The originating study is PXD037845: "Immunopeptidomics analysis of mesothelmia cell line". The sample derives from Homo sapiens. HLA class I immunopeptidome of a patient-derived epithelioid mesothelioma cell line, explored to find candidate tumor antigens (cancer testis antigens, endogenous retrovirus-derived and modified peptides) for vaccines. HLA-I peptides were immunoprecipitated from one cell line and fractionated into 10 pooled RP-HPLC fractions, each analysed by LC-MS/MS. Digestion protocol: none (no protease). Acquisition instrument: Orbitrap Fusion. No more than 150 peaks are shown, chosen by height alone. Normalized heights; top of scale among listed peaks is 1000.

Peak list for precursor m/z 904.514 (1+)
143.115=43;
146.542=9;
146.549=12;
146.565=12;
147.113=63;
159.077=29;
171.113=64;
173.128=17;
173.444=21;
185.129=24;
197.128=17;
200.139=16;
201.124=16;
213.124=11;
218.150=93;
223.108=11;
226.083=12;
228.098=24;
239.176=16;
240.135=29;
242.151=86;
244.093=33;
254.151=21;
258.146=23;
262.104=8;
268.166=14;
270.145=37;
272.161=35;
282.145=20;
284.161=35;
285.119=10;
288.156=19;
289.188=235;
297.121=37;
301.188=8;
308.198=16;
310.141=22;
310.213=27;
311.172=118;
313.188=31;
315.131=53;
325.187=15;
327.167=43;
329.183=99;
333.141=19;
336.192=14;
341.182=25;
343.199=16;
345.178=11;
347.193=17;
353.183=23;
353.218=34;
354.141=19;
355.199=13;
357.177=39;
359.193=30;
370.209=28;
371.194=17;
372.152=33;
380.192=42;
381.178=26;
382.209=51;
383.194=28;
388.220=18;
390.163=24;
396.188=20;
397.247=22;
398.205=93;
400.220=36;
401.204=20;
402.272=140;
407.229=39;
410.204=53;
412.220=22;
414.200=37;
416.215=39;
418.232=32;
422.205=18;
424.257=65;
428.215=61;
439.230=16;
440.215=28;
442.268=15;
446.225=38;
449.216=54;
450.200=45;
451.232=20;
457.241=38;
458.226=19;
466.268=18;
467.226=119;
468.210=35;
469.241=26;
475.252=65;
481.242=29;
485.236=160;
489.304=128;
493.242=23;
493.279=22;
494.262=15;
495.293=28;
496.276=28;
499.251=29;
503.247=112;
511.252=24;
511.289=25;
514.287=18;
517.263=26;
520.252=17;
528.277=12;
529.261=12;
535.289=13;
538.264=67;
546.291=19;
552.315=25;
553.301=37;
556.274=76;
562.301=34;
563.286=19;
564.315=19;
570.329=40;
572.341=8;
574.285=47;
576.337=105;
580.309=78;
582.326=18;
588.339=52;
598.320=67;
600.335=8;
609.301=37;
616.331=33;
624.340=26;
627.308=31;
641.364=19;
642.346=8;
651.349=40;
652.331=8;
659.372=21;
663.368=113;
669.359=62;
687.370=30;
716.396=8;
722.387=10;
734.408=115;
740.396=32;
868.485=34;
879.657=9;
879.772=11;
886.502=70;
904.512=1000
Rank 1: GIASSSIAAK
Assignment confidence: 0.99
Mods: none | Elemental formula: C38H69N11O14 | Calculated mass: 903.5025 Da | Intensity explained: 53% | Bonds covered: 8 of 9 | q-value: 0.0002 | Protein: Interferon alpha-inducible protein 27, mitochondrial (IFI27, P40305) | Position in protein: 60-69
Assignments:
m/z 147.113: y1+
m/z 218.150: y2+
m/z 289.188: y3+
m/z 402.272: y4+
m/z 489.304: y5+
m/z 576.337: y6+
m/z 663.368: y7+
m/z 734.408: y8+
m/z 171.113: b2+
m/z 242.151: b3+
m/z 329.183: b4+
m/z 416.215: b5+
m/z 503.247: b6+
m/z 616.331: b7+
m/z 687.370: b8+
m/z 200.139: y2-H2O+
m/z 716.396: y8-H2O+
m/z 398.205: b5-H2O+
m/z 485.236: b6-H2O+
m/z 598.320: b7-H2O+
m/z 669.359: b8-H2O+
m/z 740.396: b9-H2O+
m/z 301.188: a4+
m/z 388.220: a5+
m/z 475.252: a6+
m/z 588.339: a7+
m/z 659.372: a8+
m/z 886.502: prec-H2O+
m/z 904.512: prec+
m/z 159.077: int. AS
m/z 173.128: int. SI-CO
m/z 185.129: int. IA
m/z 201.124: int. SI
m/z 244.093: int. SSS-H2O
m/z 254.151: int. IAS-H2O
m/z 262.104: int. SSS
m/z 270.145: int. SSI-H2O
m/z 272.161: int. IAS
m/z 288.156: int. SSI
m/z 333.141: int. ASSS
m/z 343.199: int. SIAA
m/z 359.193: int. IASS